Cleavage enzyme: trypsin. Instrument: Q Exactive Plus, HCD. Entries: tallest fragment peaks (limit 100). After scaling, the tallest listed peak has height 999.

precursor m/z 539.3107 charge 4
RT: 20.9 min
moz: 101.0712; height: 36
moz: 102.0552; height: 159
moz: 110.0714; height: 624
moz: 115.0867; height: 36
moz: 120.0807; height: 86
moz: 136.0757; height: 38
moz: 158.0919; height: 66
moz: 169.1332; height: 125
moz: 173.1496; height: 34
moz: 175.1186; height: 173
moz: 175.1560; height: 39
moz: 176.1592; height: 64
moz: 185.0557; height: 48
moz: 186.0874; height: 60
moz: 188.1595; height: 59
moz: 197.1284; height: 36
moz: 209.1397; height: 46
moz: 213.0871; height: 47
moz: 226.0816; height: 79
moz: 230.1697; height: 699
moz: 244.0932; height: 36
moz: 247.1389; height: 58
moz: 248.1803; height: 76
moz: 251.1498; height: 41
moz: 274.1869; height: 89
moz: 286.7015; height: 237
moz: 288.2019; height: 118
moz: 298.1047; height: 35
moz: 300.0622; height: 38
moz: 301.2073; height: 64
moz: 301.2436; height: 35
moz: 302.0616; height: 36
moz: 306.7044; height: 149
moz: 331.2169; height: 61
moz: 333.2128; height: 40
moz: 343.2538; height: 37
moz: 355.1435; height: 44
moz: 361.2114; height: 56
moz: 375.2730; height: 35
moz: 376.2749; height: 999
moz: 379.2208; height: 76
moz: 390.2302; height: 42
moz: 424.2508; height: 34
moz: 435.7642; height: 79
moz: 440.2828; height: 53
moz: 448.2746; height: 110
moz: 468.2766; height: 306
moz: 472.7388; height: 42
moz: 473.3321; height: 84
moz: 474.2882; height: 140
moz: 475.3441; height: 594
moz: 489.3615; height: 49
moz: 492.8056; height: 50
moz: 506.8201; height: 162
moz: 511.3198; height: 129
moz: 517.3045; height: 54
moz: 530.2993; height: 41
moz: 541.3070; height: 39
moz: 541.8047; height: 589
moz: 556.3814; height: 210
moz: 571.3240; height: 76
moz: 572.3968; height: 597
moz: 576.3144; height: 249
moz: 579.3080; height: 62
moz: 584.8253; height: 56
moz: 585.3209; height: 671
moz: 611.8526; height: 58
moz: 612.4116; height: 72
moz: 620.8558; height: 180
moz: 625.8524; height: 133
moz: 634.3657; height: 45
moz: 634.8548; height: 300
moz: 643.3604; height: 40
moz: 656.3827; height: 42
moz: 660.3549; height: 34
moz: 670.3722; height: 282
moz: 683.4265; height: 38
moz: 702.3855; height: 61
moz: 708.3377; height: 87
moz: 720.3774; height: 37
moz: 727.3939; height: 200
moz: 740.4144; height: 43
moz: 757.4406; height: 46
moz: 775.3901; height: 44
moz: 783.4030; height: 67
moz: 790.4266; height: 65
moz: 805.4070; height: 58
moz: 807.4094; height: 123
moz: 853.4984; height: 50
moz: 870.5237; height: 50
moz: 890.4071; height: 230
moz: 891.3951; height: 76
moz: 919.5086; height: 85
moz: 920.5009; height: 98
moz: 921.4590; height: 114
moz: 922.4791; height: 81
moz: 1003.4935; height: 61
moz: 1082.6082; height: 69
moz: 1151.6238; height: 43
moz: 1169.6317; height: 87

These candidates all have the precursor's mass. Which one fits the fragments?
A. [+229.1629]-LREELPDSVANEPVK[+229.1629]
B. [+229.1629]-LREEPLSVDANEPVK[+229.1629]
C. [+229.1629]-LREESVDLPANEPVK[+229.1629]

[+229.1629]-LREELPDSVANEPVK[+229.1629], choice A. The b and y ions that match come to 16 for A, 10 for B and 10 for C.

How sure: 99%
Identified fragments: 102.06 (imm(E)) | 158.09 (int. AN-28) | 169.13 (int. PV-28) | 186.09 (int. AN) | 197.13 (int. PV) | 213.09 (int. PD) | 226.08 (int. NE-18) | 230.17 (whole tag) | 244.09 (int. NE) | 286.70 (y3^2+) | 343.25 (b1) | 376.27 (y1) | 379.22 (b4^2+) | 435.76 (b5^2+) | 475.34 (y2) | 541.80 (b7^2+) | 572.40 (y3) | 576.31 (b8-18^2+) | 585.32 (b8^2+) | 625.85 (b9-18^2+) | 634.85 (b9^2+) | 670.37 (b10^2+) | 683.43 (y4-18) | 727.39 (b11^2+) | 740.41 (b4-17) | 757.44 (b4) | 783.40 (b12-17^2+) | 853.50 (b5-17) | 870.52 (b5) | 1082.61 (b7) | 1151.62 (b8-18) | 1169.63 (b8)